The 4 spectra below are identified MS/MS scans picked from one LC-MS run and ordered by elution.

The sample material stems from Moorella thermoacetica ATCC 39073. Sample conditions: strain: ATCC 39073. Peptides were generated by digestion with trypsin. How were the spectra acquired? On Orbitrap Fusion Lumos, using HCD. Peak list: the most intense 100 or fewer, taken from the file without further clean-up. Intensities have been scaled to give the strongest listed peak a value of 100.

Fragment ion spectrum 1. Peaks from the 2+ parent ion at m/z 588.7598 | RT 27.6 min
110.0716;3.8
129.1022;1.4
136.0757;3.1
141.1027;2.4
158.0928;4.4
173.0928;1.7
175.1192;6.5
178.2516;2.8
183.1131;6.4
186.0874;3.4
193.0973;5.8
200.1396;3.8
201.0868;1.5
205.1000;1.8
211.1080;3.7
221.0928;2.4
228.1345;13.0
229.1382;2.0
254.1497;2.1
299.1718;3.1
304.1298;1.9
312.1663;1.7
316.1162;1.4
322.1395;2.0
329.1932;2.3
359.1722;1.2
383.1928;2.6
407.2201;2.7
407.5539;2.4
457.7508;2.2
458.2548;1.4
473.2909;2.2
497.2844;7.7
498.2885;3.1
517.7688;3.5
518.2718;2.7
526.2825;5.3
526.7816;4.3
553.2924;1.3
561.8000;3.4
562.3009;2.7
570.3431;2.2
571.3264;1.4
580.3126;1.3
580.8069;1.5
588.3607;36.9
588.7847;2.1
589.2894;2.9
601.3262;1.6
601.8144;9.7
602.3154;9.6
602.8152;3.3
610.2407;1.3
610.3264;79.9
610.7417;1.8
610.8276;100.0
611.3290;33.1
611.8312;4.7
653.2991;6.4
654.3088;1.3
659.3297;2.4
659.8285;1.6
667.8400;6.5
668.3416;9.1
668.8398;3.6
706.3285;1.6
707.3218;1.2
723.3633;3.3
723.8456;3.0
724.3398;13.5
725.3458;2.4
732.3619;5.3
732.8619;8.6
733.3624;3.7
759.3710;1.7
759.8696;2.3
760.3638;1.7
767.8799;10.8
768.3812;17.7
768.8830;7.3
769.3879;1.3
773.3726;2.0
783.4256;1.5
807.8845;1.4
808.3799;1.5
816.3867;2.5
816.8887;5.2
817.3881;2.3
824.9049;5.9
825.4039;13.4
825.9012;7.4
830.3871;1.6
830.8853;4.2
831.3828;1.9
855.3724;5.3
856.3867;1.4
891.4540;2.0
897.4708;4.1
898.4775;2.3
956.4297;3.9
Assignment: GYTMASNYNR
Posterior probability: 0.90
Other contenders: nothing close
Assigned peaks:
- 136.0757: imm(Y)
- 158.0928: y1-NH3+
- 175.1192: y1+
- 193.0973: a2+
- 221.0928: b2+
- 304.1298: b3-H2O+
- 322.1395: b3+
- 653.2991: y5+
- 706.3285: y6-H2O+
- 707.3218: y6-NH3+
- 724.3398: y6+
- 725.3458: y6+ isotope
- 855.3724: y7+
- 956.4297: y8+

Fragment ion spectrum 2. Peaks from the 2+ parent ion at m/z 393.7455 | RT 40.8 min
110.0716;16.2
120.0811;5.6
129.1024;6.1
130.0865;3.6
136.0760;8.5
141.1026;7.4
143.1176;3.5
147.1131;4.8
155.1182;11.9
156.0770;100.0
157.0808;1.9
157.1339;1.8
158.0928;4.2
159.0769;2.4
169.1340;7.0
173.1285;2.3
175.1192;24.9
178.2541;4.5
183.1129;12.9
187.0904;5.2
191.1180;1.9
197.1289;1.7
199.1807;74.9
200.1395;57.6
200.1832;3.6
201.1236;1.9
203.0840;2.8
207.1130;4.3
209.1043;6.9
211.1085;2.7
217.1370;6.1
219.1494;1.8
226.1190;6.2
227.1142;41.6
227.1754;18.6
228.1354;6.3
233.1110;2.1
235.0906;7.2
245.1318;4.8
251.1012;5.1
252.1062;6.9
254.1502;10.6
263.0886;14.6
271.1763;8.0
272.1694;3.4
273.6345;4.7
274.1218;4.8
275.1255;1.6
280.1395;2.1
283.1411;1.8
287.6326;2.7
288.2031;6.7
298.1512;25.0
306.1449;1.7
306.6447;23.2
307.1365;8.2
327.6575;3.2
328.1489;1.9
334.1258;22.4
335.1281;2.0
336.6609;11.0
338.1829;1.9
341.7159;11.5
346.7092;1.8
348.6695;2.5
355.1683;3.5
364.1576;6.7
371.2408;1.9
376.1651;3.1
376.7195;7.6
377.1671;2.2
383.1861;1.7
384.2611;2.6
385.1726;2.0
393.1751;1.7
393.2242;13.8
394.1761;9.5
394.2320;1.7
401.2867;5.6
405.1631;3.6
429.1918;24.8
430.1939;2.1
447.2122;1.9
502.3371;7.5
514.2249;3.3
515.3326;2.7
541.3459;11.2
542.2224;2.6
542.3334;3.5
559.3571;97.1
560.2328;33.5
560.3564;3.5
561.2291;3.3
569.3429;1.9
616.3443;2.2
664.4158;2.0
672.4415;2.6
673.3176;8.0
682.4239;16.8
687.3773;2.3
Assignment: NIGTLLR
Posterior probability: 0.99
Other contenders: nothing close
Assigned peaks:
- 158.0928: y1-NH3+
- 175.1192: y1+
- 200.1395: a2+
- 211.1085: b2-NH3+
- 228.1354: b2+
- 271.1763: y2-NH3+
- 288.2031: y2+
- 384.2611: y3-NH3+
- 401.2867: y3+
- 502.3371: y4+
- 541.3459: y5-H2O+
- 542.3334: y5-NH3+
- 559.3571: y5+
- 560.3564: y5+ isotope
- 672.4415: y6+

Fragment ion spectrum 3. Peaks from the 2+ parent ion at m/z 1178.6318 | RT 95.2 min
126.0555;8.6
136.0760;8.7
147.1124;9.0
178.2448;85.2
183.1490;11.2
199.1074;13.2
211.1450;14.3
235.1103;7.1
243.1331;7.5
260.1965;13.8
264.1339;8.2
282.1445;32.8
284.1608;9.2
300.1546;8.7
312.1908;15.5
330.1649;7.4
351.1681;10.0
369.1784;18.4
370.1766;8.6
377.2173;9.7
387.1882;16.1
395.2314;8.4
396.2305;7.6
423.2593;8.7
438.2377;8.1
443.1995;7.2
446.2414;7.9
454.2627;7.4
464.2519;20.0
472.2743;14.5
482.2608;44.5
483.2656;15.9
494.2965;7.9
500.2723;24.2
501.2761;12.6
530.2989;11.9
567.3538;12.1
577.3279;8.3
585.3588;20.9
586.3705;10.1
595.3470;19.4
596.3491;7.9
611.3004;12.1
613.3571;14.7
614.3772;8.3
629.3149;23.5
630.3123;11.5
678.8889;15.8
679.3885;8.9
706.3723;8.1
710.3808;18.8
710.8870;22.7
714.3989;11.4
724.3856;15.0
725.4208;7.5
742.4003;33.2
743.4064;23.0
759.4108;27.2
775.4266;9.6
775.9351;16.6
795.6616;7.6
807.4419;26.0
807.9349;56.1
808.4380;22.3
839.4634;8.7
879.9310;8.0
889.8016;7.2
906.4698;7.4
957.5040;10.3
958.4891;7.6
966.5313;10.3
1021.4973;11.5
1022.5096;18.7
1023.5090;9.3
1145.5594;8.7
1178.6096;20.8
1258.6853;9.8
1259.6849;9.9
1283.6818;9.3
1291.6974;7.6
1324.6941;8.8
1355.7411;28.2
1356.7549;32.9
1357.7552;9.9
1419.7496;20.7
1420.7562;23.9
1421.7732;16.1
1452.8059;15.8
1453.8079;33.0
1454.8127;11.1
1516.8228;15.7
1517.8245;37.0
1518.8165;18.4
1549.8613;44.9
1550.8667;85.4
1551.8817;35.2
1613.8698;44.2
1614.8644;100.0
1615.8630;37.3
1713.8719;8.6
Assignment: LPTTSIEPPPPM(+15.99)ISGIDVAYLK isolated at M+1
Posterior probability: 0.99
Other contenders: nothing close
Assigned peaks:
- 136.0760: imm(Y)
- 147.1124: y1+
- 183.1490: a2+
- 211.1450: b2+
- 260.1965: y2+
- 282.1445: internal PTT-H2O
- 300.1546: internal PTT
- 312.1908: b3+
- 330.1649: internal SIE
- 387.1882: internal PTTS
- 395.2314: b4-H2O+
- 423.2593: y3+
- 472.2743: a5+
- 482.2608: b5-H2O+
- 483.2656: b5-H2O+ isotope
- 494.2965: y4+
- 500.2723: b5+
- 501.2761: b5+ isotope
- 585.3588: a6+
- 595.3470: b6-H2O+
- 596.3491: b6-H2O+ isotope
- 613.3571: b6+
- 629.3149: internal PTTSIE
- 630.3123: internal PTTSIE isotope
- 710.3808: y13++
- 710.8870: y13++ isotope
- 714.3989: a7+
- 724.3856: b7-H2O+
- 742.4003: b7+
- 743.4064: b7+ isotope
- 807.4419: y15++
- 839.4634: b8+
- 1419.7496: y13+
- 1420.7562: y13+ isotope
- 1452.8059: y14-CH4SO+
- 1453.8079: y14-CH4SO+ isotope
- 1454.8127: y14-CH4SO+ 2nd isotope
- 1516.8228: y14+
- 1517.8245: y14+ isotope
- 1518.8165: y14+ 2nd isotope
- 1549.8613: y15-CH4SO+
- 1550.8667: y15-CH4SO+ isotope
- 1551.8817: y15-CH4SO+ 2nd isotope
- 1613.8698: y15+
- 1614.8644: y15+ isotope
- 1615.8630: y15+ 2nd isotope

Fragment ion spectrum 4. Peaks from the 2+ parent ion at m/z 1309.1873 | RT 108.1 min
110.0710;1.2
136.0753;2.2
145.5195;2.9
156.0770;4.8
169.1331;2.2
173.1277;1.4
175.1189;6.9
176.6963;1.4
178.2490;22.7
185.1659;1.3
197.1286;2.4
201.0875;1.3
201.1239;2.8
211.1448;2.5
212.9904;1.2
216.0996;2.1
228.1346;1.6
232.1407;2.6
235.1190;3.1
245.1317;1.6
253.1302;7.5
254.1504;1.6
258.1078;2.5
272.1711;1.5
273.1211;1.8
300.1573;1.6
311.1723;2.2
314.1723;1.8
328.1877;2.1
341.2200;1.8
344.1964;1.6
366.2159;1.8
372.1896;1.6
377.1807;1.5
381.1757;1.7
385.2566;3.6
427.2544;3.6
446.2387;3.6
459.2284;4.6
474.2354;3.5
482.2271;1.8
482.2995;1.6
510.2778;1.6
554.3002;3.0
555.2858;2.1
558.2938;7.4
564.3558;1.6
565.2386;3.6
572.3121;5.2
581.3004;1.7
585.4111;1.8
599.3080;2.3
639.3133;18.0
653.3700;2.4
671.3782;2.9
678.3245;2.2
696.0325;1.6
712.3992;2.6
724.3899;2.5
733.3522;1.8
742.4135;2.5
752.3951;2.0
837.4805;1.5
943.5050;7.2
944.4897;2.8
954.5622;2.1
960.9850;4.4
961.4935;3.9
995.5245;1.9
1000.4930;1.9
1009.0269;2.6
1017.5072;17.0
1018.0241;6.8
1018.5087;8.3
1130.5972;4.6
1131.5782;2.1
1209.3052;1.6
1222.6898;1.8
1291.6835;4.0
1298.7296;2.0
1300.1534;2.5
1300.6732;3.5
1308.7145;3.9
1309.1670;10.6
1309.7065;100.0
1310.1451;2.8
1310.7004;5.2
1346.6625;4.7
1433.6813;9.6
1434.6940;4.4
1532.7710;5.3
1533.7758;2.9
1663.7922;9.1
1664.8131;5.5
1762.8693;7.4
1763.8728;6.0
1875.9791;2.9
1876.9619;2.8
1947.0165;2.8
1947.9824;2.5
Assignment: SLVSQGVAIVMVSSELPEILGMSDR
Posterior probability: 0.99
Other contenders: nothing close
Assigned peaks:
- 173.1277: a2+
- 175.1189: y1+
- 201.1239: b2+
- 228.1346: internal GVA
- 273.1211: y2-NH3+
- 341.2200: internal GVAI
- 372.1896: internal VSQG
- 377.1807: y3+
- 554.3002: b6-H2O+
- 555.2858: b6-NH3+
- 565.2386: y5+
- 572.3121: b6+
- 653.3700: b7-H2O+
- 671.3782: b7+
- 678.3245: y6+
- 724.3899: b8-H2O+
- 742.4135: b8+
- 837.4805: b9-H2O+
- 954.5622: b10+
- 1000.4930: y9-NH3+
- 1017.5072: y9+
- 1018.5087: y9+ isotope
- 1130.5972: y10+
- 1300.1534: precursor-H2O++
- 1300.6732: precursor-NH3++
- 1346.6625: y12+
- 1433.6813: y13+
- 1434.6940: y13+ isotope
- 1532.7710: y14+
- 1533.7758: y14+ isotope
- 1663.7922: y15+
- 1762.8693: y16+
- 1763.8728: y16+ isotope
- 1875.9791: y17+
- 1947.0165: y18+